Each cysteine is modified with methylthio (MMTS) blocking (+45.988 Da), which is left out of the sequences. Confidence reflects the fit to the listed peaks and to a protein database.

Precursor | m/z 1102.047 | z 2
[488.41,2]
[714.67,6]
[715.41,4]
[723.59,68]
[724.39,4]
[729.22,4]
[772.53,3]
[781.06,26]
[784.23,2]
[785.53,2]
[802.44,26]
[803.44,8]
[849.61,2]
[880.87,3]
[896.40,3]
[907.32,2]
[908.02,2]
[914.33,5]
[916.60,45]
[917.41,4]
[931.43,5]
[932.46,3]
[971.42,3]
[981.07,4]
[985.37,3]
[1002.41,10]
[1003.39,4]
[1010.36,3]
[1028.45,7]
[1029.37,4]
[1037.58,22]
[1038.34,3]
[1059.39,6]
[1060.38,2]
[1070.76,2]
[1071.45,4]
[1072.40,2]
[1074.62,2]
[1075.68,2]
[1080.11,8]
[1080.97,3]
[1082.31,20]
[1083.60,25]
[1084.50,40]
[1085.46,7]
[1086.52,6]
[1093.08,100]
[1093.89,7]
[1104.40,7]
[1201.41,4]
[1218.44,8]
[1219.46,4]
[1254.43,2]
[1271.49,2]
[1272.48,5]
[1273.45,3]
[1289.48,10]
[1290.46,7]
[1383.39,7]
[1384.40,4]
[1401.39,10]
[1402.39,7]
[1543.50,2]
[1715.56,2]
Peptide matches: {"ELEAAEDRADTAESNLSLIR": 0.99}
Bond coverage: 12 of 19
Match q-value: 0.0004
Order not fixed by the main ion series: L2-E3, A5-E6, D10-T11, N15-L16, S17-R20
Peaks accounted for:
m/z 1093.08: p-H2O(2+)
m/z 723.59: y(13)(2+)
m/z 916.60: y(17)(2+)
m/z 802.44: y(7)
m/z 781.06: y(14)(2+)
m/z 1037.58: y(19)(2+)
m/z 1082.31: b(10)-H2O
m/z 1401.39: b(13)
m/z 1289.48: y(12)
m/z 1002.41: y(9)
m/z 803.44: y(7) M+1
m/z 1218.44: y(11)
m/z 1290.46: y(12) M+1
m/z 1402.39: b(13) M+1
m/z 1383.39: b(13)-H2O
m/z 931.43: y(8)
m/z 715.41: y(6)
m/z 1219.46: y(11) M+1
m/z 1003.39: y(9) M+1
m/z 896.40: b(8)-H2O
m/z 880.87: y(16)(2+)
m/z 932.46: y(8) M+1
m/z 1254.43: b(12)-H2O
m/z 784.23: y(7)-H2O
m/z 1715.56: b(16)
m/z 1271.49: y(12)-H2O

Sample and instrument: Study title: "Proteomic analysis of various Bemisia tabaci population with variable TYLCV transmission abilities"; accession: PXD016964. The sample comes from Bemisia tabaci. Digested with trypsin. Mass spectrometer used: LTQ Orbitrap Velos. Low-resolution MS/MS; allow 0.5 m/z on fragment masses.